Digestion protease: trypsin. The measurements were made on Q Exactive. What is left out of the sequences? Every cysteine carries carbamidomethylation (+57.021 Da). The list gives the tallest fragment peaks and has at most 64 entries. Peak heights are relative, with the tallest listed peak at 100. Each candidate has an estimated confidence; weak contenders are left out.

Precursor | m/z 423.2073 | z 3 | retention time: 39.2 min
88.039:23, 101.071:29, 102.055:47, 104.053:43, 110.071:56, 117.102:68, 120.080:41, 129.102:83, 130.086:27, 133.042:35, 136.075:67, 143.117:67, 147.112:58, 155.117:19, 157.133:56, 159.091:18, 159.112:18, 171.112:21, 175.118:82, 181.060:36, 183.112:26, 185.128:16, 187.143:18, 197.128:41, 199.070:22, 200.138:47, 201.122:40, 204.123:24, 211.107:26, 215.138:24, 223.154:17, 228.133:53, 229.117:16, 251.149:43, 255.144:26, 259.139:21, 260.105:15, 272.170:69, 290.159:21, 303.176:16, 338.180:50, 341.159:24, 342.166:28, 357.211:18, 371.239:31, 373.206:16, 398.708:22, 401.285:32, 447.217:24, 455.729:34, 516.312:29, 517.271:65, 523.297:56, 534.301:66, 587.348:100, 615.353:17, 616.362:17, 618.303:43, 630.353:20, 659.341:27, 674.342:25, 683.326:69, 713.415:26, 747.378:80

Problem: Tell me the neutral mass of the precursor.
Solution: 1266.600 Da; that is (m/z − 1.00728) times 3.

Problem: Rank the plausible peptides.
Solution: EDLNLCGYRK (almost certain, 99%)

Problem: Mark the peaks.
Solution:
88.04 immonium D
102.06 a1
129.10 y1-H2O
130.09 y1-NH3
133.04 immonium C(cam)
136.08 immonium Y
147.11 y1
342.17 y5 2+
398.71 y6 2+
447.22 y7-NH3 2+
455.73 y7 2+
523.30 y4
683.33 y5

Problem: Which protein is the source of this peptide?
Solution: Twinfilin-1 (TWF1, A0A671YCK4), residues 128 to 137.

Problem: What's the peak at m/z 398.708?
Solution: The ion observed at m/z 398.708 is y6 2+. It represents the last 6 residues (LCGYRK), charge 2+.

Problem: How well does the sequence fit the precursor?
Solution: We calculate m/z 423.2082, so the error is -2.0 ppm.

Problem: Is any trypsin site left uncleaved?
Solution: 1, after R9.